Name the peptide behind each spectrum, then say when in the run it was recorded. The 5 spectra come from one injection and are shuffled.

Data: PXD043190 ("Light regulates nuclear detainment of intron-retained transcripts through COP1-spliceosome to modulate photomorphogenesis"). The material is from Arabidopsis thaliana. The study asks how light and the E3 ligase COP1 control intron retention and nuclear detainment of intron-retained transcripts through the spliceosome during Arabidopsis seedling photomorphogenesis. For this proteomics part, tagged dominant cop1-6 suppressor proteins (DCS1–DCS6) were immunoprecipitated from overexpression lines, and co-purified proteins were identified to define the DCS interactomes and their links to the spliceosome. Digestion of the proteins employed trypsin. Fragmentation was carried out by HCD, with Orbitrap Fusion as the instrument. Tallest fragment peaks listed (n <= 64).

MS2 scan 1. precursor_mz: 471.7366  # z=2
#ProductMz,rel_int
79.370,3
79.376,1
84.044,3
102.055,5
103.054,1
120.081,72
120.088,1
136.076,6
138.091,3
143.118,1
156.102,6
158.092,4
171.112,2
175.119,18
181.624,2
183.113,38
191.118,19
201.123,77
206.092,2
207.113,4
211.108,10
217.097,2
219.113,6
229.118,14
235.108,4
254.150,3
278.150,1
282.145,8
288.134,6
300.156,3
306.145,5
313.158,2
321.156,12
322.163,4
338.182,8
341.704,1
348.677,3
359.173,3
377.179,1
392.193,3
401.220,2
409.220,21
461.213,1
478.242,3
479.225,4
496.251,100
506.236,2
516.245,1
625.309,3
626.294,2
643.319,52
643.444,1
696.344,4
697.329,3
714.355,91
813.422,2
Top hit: EVAFSAYR, probability 0.99
Peaks accounted for: [(84.044, "imm E-H2O"), (102.055, "a1"), (120.081, "imm F"), (136.076, "imm Y"), (143.118, "int. VA-CO"), (158.092, "y1-NH3"), (171.112, "int. VA"), (175.119, "y1"), (191.118, "int. AF-CO"), (201.123, "a2"), (207.113, "int. FS-CO"), (211.108, "b2-H2O"), (217.097, "int. FS-H2O"), (219.113, "int. AF"), (229.118, "b2"), (235.108, "int. FS"), (282.145, "b3-H2O"), (288.134, "int. AFS-H2O"), (300.156, "b3"), (306.145, "int. AFS"), (313.158, "y5-H2O++"), (321.156, "y2-NH3"), (322.163, "y5++"), (338.182, "y2"), (348.677, "y6-H2O++"), (377.179, "int. AFSA"), (392.193, "y3-NH3"), (409.220, "y3"), (478.242, "y4-H2O"), (479.225, "y4-NH3"), (496.251, "y4"), (516.245, "b5-H2O"), (625.309, "y5-H2O"), (626.294, "y5-NH3"), (643.319, "y5"), (696.344, "y6-H2O"), (697.329, "y6-NH3"), (714.355, "y6"), (813.422, "y7")]
RT: 43.2 min

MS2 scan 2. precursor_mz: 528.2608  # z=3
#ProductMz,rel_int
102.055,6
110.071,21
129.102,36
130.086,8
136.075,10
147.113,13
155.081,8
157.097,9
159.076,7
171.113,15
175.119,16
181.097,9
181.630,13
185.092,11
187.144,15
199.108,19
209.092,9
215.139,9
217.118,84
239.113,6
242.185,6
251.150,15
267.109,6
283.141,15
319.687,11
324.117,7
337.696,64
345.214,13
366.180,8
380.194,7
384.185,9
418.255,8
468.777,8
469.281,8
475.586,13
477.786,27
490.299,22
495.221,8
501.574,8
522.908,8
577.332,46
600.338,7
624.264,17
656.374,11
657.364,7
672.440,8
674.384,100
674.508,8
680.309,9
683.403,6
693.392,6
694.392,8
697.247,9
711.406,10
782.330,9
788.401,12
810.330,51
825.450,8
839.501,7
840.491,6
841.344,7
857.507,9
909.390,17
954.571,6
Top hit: LHEDEEGVPSTTLR, probability 0.99
Peaks accounted for: [(102.055, "imm E"), (110.071, "imm H"), (129.102, "int. GV-CO"), (157.097, "int. GV"), (175.119, "y1"), (185.092, "int. PS"), (187.144, "int. TL-CO"), (215.139, "int. TL"), (239.113, "int. HE-CO"), (251.150, "b2"), (267.109, "int. HE"), (337.696, "y6++"), (380.194, "b3"), (490.299, "y4"), (495.221, "b4"), (577.332, "y5"), (624.264, "b5"), (656.374, "y6-H2O"), (657.364, "y6-NH3"), (674.384, "y6"), (782.330, "a7"), (810.330, "b7"), (909.390, "b8")]
RT: 39.1 min

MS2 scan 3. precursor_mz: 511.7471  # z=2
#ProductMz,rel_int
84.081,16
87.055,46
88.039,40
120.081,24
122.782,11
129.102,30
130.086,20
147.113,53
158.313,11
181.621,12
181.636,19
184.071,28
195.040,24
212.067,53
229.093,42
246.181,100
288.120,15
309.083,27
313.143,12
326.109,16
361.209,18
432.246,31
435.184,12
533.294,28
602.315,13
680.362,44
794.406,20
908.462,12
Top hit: NNNFTADVK, probability 0.99
Peaks accounted for: [(84.081, "imm K-NH3"), (87.055, "a1"), (88.039, "imm D"), (120.081, "imm F"), (129.102, "y1-H2O"), (130.086, "y1-NH3"), (147.113, "y1"), (212.067, "b2-NH3"), (229.093, "b2"), (246.181, "y2"), (288.120, "int. TAD"), (326.109, "b3-NH3"), (361.209, "y3"), (432.246, "y4"), (533.294, "y5"), (680.362, "y6"), (794.406, "y7")]
RT: 26.1 min

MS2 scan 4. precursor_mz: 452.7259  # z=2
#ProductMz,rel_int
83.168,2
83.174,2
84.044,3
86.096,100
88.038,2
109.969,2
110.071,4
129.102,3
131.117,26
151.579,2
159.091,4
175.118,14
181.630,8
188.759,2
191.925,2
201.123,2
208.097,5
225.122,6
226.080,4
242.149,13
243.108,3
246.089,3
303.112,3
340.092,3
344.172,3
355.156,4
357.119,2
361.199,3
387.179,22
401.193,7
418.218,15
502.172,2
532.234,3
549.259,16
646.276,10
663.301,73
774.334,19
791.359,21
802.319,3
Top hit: IQNMGWR, probability 0.99
Peaks accounted for: [(84.044, "imm Q-NH3"), (86.096, "imm L/I"), (159.091, "imm W"), (175.118, "y1"), (225.122, "b2-NH3"), (242.149, "b2"), (243.108, "int. QN"), (246.089, "int. NM"), (303.112, "int. NMG"), (344.172, "y2-NH3"), (361.199, "y2"), (401.193, "y3-NH3"), (418.218, "y3"), (532.234, "y4-NH3"), (549.259, "y4"), (646.276, "y5-NH3"), (663.301, "y5"), (774.334, "y6-NH3"), (791.359, "y6")]
RT: 36.8 min

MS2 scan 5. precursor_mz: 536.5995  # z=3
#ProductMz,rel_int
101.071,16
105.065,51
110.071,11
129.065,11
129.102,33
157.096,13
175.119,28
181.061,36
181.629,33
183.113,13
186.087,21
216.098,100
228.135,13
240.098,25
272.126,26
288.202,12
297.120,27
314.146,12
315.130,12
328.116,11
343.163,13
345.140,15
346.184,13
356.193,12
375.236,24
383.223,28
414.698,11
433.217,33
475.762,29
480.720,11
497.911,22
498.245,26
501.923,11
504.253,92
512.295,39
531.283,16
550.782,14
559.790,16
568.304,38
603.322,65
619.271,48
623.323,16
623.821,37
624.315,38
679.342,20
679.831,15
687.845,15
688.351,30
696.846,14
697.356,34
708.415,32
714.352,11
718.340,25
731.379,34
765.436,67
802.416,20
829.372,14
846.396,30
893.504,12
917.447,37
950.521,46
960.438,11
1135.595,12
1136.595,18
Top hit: SQEQGQGQGPVHSIR, probability 0.99
Peaks accounted for: [(101.071, "imm Q"), (110.071, "imm H"), (175.119, "y1"), (216.098, "b2"), (288.202, "y2"), (297.120, "int. EQG-H2O"), (314.146, "int. QGQ"), (315.130, "int. EQG"), (328.116, "b3-NH3"), (345.140, "b3"), (375.236, "y3"), (383.223, "y7++"), (475.762, "y9++"), (512.295, "y4"), (531.283, "y10-NH3++"), (559.790, "y11-NH3++"), (568.304, "y11++"), (623.323, "y12-H2O++"), (623.821, "y12-NH3++"), (687.845, "y13-H2O++"), (696.846, "y13++"), (708.415, "y6"), (765.436, "y7"), (893.504, "y8"), (950.521, "y9"), (1135.595, "y11")]
RT: 19.6 min